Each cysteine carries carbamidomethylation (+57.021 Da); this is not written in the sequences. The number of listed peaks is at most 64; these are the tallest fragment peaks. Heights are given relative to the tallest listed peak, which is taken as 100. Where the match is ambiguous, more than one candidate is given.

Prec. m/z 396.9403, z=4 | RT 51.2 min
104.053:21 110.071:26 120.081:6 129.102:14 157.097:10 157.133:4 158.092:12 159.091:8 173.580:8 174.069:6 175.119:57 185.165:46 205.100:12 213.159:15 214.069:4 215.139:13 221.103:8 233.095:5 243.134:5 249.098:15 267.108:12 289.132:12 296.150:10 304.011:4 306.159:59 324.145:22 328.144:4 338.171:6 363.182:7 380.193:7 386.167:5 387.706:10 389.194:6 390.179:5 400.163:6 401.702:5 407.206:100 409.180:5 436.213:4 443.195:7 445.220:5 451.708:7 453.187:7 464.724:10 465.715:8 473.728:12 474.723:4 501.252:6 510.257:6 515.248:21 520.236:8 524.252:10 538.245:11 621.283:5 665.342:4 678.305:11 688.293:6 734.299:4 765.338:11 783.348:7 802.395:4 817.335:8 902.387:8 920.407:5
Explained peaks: 104.053 is imm. M | 110.071 is imm. H | 158.092 is y1-NH3 | 159.091 is imm. W | 175.119 is y1 | 185.165 is a2 | 205.100 is TM-CO internal | 213.159 is b2 | 215.139 is LE-CO internal | 233.095 is TM internal | 243.134 is LE internal | 249.098 is EH-H2O internal | 267.108 is EH internal | 289.132 is y2-NH3 | 296.150 is HW-CO internal | 306.159 is y2 | 324.145 is HW internal | 380.193 is LEH internal | 389.194 is y3-H2O | 390.179 is y3-NH3 | 401.702 is b6++ | 407.206 is y3 | 436.213 is b7-H2O++ | 445.220 is b7++ | 453.187 is EHW internal | 464.724 is b8-H2O++ | 473.728 is b8++ | 515.248 is b9-H2O++ | 520.236 is y4-H2O | 524.252 is b9++ | 538.245 is y4 | 621.283 is y5-H2O | 665.342 is b5 | 678.305 is y6-H2O | 765.338 is y7-H2O | 783.348 is y7 | 802.395 is b6 | 902.387 is y8-H2O | 920.407 is y8
Matches:
1. VLEHWHSGTMTMR [near certain]
Chemical formula: C68H105N21O19S2
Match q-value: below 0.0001
Precursor neutral mass: 1583.732 Da
Order taken from the database: V1-L2, E3-W5

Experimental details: Source species: Helicobacter cinaedi CCUG 18818 = ATCC BAA-847. The sample: strain: ATCC BAA-847. The digest was prepared with trypsin. MS instrument: Q Exactive HF.